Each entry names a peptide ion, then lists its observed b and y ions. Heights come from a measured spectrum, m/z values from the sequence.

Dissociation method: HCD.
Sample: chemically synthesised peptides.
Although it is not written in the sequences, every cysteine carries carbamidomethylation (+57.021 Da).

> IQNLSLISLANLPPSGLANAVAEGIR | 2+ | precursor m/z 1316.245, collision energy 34
175.119 : 66 y1
242.150 : 49 b2
288.203 : 24 y2
345.224 : 74 y3
356.193 : 84 b3
469.277 : 27 b4
545.304 : 73 y5
556.309 : 51 b5
644.373 : 37 y6
669.393 : 39 b6
782.477 : 35 b7
829.453 : 35 y8
900.490 : 34 y9
1070.595 : 22 y11
1157.627 : 34 y12
1254.680 : 51 y13
1280.757 : 43 b12
1351.733 : 999 y14
1464.817 : 100 y15
1578.860 : 98 y16
1649.897 : 132 y17
1762.981 : 28 y18
1850.013 : 97 y19
1963.097 : 37 y20

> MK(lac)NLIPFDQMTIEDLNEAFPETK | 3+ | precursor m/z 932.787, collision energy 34
147.113 : 136 y1
248.160 : 290 y2
311.166 : 35 y5++
332.164 : 266 b2
446.207 : 366 b3
474.256 : 999 y4
559.291 : 489 b4
621.324 : 229 y5
672.375 : 218 b5
692.361 : 81 y6
821.404 : 67 y7
935.447 : 78 y8
1048.531 : 63 y9
1163.558 : 87 y10
1292.600 : 129 y11
1405.685 : 65 y12
1506.732 : 59 y13

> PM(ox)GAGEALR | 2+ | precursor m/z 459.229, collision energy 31
175.119 : 211 y1
245.095 : 282 b2
288.203 : 38 y2
302.117 : 80 b3
308.674 : 6 y6++
359.240 : 116 y3
373.154 : 75 b4
410.703 : 109 y8++
430.175 : 14 b5
488.283 : 30 y4
545.304 : 213 y5
559.218 : 19 b6
616.341 : 96 y6
630.255 : 22 b7
673.363 : 999 y7
743.339 : 16 b8
820.398 : 319 y8

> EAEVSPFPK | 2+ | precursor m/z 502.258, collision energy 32
147.113 : 941 y1
201.087 : 176 b2
244.166 : 999 y2
244.647 : 43 y4++
288.163 : 136 y5++
330.130 : 20 b3
391.234 : 134 y3
429.198 : 37 b4
488.287 : 340 y4
575.319 : 630 y5
613.283 : 13 b6
674.387 : 301 y6
803.430 : 197 y7
874.467 : 37 y8

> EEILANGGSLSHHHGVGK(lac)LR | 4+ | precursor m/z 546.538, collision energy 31
175.119 : 466 y1
259.092 : 413 b2
280.168 : 27 y7+++
288.203 : 107 y2
372.177 : 124 b3
419.748 : 372 y7++
467.257 : 230 y12+++
485.261 : 94 b4
486.264 : 282 y13+++
488.278 : 237 y8++
505.271 : 458 y14+++
543.285 : 829 y15+++
545.341 : 211 y4
556.807 : 506 y9++
566.964 : 643 y16+++
600.323 : 157 y10++
642.354 : 17 y18+++
644.409 : 33 y5
656.865 : 129 y11++
685.368 : 20 y19+++
700.381 : 372 y12++
701.430 : 336 y6
728.892 : 252 y13++
757.403 : 999 y14++
814.424 : 647 y15++
819.903 : 113 b16++
838.489 : 263 y7
848.414 : 15 b17++
849.943 : 400 y16++
906.485 : 129 y17++
975.548 : 159 y8
984.500 : 15 b10

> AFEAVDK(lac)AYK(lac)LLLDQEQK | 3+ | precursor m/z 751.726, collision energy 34
147.113 : 290 y1
219.113 : 454 b2
275.171 : 205 y2
348.155 : 356 b3
404.214 : 149 y3
419.193 : 259 b4
518.261 : 116 b5
532.273 : 304 y4
633.288 : 71 b6
647.299 : 724 y5
760.384 : 999 y6
833.404 : 223 b7
873.468 : 856 y7
904.441 : 370 b8
986.552 : 828 y8
1067.504 : 220 b9
1186.668 : 229 y9
1267.620 : 112 b10
1349.731 : 182 y10
1420.768 : 133 y11

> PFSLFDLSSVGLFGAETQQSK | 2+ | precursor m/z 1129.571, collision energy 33
147.113 : 114 y1
234.145 : 117 y2
245.128 : 629 b2
332.160 : 927 b3
362.203 : 182 y3
445.245 : 382 b4
490.262 : 137 y4
591.310 : 570 y5
592.313 : 170 b5
707.340 : 440 b6
720.352 : 264 y6
791.389 : 148 y7
848.411 : 743 y8
995.479 : 589 y9
1165.585 : 999 y11
1264.653 : 259 y12
1351.685 : 418 y13
1438.717 : 491 y14
1551.801 : 301 y15
1666.828 : 196 y16

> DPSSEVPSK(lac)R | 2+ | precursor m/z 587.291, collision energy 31
175.119 : 319 y1
213.087 : 197 b2
300.119 : 146 b3
329.698 : 15 y5++
375.235 : 13 y2
387.151 : 38 b4
437.735 : 5 y7++
462.267 : 29 y3
500.235 : 23 b9++
516.194 : 128 b5
529.777 : 58 y9++
559.320 : 999 y4
615.262 : 110 b6
658.388 : 336 y5
787.431 : 202 y6
874.463 : 252 y7
961.495 : 210 y8
1058.548 : 12 y9

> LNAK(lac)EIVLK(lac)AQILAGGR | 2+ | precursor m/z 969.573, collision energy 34
175.119 : 129 y1
228.134 : 314 b2
232.140 : 41 y2
289.162 : 200 y3
299.171 : 231 b3
360.199 : 288 y4
473.283 : 286 y5
499.287 : 133 b4
586.367 : 160 y6
628.330 : 234 b5
714.426 : 248 y7
741.414 : 111 b6
785.463 : 699 y8
840.483 : 72 b7
953.567 : 30 b8
985.579 : 759 y9
1098.663 : 999 y10
1153.683 : 12 b9
1197.731 : 929 y11
1224.720 : 12 b10
1310.815 : 584 y12
1439.858 : 533 y13
1639.974 : 83 y14
1711.011 : 47 y15

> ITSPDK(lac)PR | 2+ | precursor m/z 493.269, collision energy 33
175.119 : 98 y1
215.139 : 178 b2
272.172 : 204 y2
342.687 : 802 y5++
386.203 : 116 y6++
406.213 : 12 b7++
472.288 : 425 y3
587.315 : 332 y4
684.367 : 733 y5
771.400 : 999 y6
872.447 : 470 y7

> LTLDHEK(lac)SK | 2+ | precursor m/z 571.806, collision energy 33
147.113 : 271 y1
215.139 : 626 b2
234.145 : 220 y2
350.685 : 302 y5++
408.198 : 295 y6++
434.261 : 403 y3
443.250 : 58 b4
464.740 : 623 y7++
498.753 : 14 b8++
515.264 : 999 y8++
563.304 : 586 y4
580.309 : 58 b5
700.362 : 805 y5
709.352 : 100 b6
815.389 : 923 y6
909.468 : 109 b7
928.473 : 894 y7
996.500 : 74 b8
1029.521 : 342 y8